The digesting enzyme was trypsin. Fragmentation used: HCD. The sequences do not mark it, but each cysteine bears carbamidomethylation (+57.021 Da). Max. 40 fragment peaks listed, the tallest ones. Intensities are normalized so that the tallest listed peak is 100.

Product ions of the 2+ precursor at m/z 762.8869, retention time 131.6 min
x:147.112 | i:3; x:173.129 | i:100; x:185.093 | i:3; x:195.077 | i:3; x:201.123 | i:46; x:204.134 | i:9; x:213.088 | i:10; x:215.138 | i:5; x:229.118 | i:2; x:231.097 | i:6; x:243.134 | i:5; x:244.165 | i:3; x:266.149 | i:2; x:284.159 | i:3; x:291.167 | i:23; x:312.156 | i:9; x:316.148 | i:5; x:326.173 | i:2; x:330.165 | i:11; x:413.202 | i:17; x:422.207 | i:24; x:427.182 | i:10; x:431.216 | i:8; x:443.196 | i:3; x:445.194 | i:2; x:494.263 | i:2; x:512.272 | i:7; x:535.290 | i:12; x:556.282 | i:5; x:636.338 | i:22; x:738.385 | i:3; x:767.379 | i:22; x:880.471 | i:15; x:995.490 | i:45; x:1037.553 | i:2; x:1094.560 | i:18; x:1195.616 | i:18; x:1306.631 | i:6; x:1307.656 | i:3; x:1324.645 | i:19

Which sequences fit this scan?
SIETVDLMTLMSGK
ID confidence: confident
Next best: none

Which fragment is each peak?
147.11 y1 | 173.13 a2 | 201.12 b2 | 204.13 y2 | 213.09 int(ET-18) | 215.14 int(TL) | 229.12 int(DL) | 231.10 int(ET) | 243.13 int(IE) | 291.17 y3 | 312.16 b3-18 | 316.15 int(TVD) | 330.17 b3 | 413.20 b4-18 | 422.21 y4 | 431.22 b4 | 445.19 int(ETVD) | 512.27 b5-18 | 535.29 y5 | 636.34 y6 | 767.38 y7 | 880.47 y8 | 995.49 y9 | 1094.56 y10 | 1195.62 y11 | 1306.63 y12-18 | 1324.65 y12

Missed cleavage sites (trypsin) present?
There are none.

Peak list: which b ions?
b2, b3 and b4.